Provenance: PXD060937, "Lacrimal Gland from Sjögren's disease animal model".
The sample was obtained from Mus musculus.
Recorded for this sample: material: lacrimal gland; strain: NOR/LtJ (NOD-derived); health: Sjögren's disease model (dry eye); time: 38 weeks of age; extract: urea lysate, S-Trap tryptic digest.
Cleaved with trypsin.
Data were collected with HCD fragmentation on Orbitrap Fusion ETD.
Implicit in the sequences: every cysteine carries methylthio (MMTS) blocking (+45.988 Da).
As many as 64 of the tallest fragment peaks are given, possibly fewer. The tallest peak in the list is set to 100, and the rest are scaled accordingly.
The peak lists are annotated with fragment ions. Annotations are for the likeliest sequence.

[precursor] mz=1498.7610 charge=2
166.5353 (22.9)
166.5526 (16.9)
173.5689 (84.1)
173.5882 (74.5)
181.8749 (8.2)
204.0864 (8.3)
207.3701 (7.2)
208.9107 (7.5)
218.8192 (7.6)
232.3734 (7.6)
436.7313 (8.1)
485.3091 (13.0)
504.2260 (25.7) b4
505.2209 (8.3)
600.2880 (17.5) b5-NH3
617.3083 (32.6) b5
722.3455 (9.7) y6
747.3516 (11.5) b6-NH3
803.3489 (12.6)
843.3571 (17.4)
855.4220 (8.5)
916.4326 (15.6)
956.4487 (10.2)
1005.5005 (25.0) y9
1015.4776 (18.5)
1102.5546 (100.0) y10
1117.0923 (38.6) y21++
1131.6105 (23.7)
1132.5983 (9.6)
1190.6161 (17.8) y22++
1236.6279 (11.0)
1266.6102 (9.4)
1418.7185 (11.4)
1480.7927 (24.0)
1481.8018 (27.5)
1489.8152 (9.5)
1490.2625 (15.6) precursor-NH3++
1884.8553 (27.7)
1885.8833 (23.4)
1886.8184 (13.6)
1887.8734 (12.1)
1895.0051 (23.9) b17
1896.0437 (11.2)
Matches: {"NFQNIFPPSATLHLSNIPPSVTMDDLK": "60%"}
Observed mass: 2995.507 Da